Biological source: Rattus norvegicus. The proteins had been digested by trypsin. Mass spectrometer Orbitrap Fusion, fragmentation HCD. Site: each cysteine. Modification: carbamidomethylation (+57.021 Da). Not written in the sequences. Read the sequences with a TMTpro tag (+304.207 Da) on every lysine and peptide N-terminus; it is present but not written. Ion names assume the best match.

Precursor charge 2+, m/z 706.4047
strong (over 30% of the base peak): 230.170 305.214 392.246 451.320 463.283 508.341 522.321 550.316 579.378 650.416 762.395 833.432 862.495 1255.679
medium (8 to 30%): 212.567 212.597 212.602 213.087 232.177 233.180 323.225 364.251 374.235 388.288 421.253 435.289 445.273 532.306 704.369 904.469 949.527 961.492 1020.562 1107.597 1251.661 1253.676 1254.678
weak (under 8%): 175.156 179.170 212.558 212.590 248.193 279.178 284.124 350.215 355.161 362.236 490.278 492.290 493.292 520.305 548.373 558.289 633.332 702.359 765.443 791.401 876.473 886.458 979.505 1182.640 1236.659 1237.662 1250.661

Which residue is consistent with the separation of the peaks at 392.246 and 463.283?
Observed 71.037, residue mass 71.037, matched to alanine (A).

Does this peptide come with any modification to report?
None.

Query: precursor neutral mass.
First m/z − 1.00728, then × 2: 1410.795 Da.

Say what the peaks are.
y1 at 451.320, y2 at 508.341, y3 at 579.378, y4 at 650.416, y5 at 765.443, y6 at 862.495, y7 at 949.527, y8 at 1020.562, b1 at 392.246, b2 at 463.283, b3 at 550.316, b5 at 762.395, b6 at 833.432, b7 at 904.469, b8 at 961.492, b2-H2O at 445.273, b3-H2O at 532.306, b7-H2O at 886.458, a1 at 364.251, a2 at 435.289, a3 at 522.321, a7 at 876.473, PD internal at 213.087, PDA internal at 284.124, PDAA internal at 355.161, tag ion at 305.214

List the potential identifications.
SASPDAAGK
Confidence in the match: 0.99

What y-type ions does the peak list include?
y1, y2, y3, y4, y5, y6, y7 and y8.

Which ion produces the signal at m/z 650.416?
At m/z 650.416: y4, corresponding to the last 4 residues (AAGK), charge 1+.